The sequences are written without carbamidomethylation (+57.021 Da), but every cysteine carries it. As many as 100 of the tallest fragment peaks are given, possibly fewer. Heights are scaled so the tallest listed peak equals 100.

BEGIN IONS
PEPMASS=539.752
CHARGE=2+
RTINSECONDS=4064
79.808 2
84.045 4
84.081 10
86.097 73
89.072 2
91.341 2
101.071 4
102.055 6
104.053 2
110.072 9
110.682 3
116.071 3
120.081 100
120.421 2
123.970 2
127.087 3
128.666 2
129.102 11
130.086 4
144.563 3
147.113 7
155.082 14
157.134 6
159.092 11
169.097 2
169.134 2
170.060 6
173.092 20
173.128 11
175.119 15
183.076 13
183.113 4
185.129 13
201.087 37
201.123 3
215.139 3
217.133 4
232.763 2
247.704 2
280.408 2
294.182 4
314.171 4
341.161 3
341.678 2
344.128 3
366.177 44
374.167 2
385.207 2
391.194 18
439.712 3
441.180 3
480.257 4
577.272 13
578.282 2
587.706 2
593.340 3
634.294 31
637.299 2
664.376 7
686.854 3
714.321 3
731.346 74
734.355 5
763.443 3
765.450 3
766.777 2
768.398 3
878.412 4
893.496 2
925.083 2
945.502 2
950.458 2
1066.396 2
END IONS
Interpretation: EAFPGWSER
Conf.: 0.99
Monoisotopic mass: 1077.4880 Da
Matched intensity: 61%
Order not shown by the fragments: E1-A2, S7-E8
Annotation: 84.05 -> Imm-E-H2O | 102.06 -> a1 | 120.08 -> Imm-F | 127.09 -> internal PG-CO | 155.08 -> internal PG | 159.09 -> Imm-W | 173.09 -> a2 | 175.12 -> y1 | 183.08 -> b2-H2O | 201.09 -> b2 | 341.16 -> internal PGW | 366.18 -> y6²⁺ | 374.17 -> y3-NH3 | 391.19 -> y3 | 439.71 -> y7²⁺ | 577.27 -> y4 | 634.29 -> y5 | 714.32 -> y6-NH3 | 731.35 -> y6 | 878.41 -> y7

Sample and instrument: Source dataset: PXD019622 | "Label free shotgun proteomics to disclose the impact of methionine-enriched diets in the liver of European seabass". This sample is of Dicentrarchus labrax origin. Conditions of this sample: material: liver; time: 85 days of feeding. The digest was prepared with trypsin. The experiment used Q Exactive as its mass spectrometer.